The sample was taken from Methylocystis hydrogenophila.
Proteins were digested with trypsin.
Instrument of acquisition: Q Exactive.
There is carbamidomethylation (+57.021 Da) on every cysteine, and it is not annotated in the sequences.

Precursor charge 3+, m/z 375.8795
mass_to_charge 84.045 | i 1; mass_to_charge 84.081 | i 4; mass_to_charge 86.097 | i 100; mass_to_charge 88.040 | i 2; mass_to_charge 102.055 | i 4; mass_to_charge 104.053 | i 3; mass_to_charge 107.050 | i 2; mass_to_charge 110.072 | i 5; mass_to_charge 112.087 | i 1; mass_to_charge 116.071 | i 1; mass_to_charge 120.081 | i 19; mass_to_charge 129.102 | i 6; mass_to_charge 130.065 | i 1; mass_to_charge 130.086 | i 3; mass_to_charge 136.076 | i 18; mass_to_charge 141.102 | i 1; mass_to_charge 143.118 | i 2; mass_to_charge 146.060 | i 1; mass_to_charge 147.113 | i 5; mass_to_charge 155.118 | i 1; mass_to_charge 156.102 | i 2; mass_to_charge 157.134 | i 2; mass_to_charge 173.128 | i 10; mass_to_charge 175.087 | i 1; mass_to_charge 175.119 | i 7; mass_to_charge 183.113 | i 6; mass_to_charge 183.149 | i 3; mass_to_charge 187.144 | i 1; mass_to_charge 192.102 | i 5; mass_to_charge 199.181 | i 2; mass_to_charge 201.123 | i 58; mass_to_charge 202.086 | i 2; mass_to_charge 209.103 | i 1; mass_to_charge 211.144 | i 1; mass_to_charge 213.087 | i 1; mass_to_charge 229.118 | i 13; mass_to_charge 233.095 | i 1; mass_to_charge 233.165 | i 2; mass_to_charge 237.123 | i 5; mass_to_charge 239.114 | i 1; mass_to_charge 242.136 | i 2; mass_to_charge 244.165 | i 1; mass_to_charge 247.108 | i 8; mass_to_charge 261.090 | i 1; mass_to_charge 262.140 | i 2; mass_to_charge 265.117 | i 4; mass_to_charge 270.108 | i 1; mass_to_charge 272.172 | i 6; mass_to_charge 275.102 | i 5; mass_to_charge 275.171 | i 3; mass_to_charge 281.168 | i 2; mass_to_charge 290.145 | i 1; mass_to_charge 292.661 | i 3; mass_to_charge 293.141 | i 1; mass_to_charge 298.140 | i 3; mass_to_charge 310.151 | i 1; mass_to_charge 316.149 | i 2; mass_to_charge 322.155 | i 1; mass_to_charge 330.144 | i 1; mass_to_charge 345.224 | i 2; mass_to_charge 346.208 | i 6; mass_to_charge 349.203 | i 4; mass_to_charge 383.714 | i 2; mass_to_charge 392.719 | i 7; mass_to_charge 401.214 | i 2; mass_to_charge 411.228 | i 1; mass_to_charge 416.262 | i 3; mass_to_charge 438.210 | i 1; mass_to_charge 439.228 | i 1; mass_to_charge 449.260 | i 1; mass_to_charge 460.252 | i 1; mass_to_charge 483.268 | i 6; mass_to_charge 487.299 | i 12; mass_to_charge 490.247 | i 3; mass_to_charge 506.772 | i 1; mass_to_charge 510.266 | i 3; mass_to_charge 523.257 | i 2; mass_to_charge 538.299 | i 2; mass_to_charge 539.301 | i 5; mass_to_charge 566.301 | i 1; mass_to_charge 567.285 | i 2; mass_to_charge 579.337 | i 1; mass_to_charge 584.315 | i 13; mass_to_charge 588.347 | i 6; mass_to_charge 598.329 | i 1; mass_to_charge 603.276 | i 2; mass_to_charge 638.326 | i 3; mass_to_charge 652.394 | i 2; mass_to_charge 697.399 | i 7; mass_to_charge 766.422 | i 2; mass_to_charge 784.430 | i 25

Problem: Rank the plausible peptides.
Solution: IDISLTHAGAK (prob. 99%)

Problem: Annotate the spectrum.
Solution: immonium K-NH3 at 84.081; immonium L/I at 86.097; immonium D at 88.040; immonium H at 110.072; y1-H2O+ at 129.102; y1-NH3+ at 130.086; y1+ at 147.113; a2+ at 201.123; int. HA at 209.103; b2+ at 229.118; int. TH at 239.114; y5++ at 242.136; y3+ at 275.171; y6++ at 292.661; int. DIS-H2O at 298.140; int. THA at 310.151; int. DIS at 316.149; y4+ at 346.208; y7++ at 349.203; y8-H2O++ at 383.714; y8++ at 392.719; b4-H2O+ at 411.228; int. SLTH at 439.228; y9++ at 449.260; y5+ at 483.268; y10++ at 506.772; y6-H2O+ at 566.301; y6-NH3+ at 567.285; y6+ at 584.315; y7+ at 697.399; y8-H2O+ at 766.422; y8+ at 784.430

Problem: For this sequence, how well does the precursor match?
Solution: Theory gives m/z 375.8803; the error is then -2.0 ppm.

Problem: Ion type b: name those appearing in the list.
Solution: b2.

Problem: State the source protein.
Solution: Ribonuclease J (F7D13_06335, A0ABX6EFY8, Methylocystis rosea), residues 120 to 130; it is shared, with other genes numbering 1.